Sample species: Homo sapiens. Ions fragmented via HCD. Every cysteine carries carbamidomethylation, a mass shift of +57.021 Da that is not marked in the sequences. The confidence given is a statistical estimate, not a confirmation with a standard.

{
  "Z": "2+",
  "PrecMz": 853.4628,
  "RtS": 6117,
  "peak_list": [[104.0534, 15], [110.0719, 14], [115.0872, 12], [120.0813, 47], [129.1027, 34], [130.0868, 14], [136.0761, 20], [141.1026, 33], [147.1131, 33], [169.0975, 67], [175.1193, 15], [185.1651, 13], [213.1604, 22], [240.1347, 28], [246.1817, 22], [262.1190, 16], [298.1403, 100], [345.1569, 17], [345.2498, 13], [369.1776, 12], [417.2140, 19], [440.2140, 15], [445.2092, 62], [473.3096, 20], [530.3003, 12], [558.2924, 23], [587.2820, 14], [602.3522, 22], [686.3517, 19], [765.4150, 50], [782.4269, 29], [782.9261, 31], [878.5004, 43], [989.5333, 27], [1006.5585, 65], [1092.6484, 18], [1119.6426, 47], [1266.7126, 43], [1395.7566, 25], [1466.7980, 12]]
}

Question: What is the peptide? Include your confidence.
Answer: AAPAEFIQLYEQVVK [99%]

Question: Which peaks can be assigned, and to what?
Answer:
| m/z | ion |
|---|---|
| 115.0872 | a2 |
| 120.0813 | imm. F |
| 129.1027 | y1-H2O |
| 130.0868 | y1-NH3 |
| 136.0761 | imm. Y |
| 141.1026 | internal-AP-CO |
| 147.1131 | y1 |
| 169.0975 | internal-AP |
| 240.1347 | b3 |
| 246.1817 | y2 |
| 298.1403 | internal-PAE |
| 345.2498 | y3 |
| 369.1776 | internal-APAE |
| 440.2140 | b5 |
| 445.2092 | internal-PAEF |
| 473.3096 | y4 |
| 558.2924 | internal-PAEFI |
| 587.2820 | b6 |
| 602.3522 | y5 |
| 686.3517 | internal-PAEFIQ |
| 765.4150 | y6 |
| 782.4269 | y13(2+) |
| 782.9261 | y13(2+) M+1 |
| 878.5004 | y7 |
| 989.5333 | y8-NH3 |
| 1006.5585 | y8 |
| 1119.6426 | y9 |
| 1266.7126 | y10 |
| 1395.7566 | y11 |
| 1466.7980 | y12 |

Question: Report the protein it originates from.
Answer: Ectopic P granules protein 5 homolog (EPG5, Q9HCE0), residues 1738 to 1752.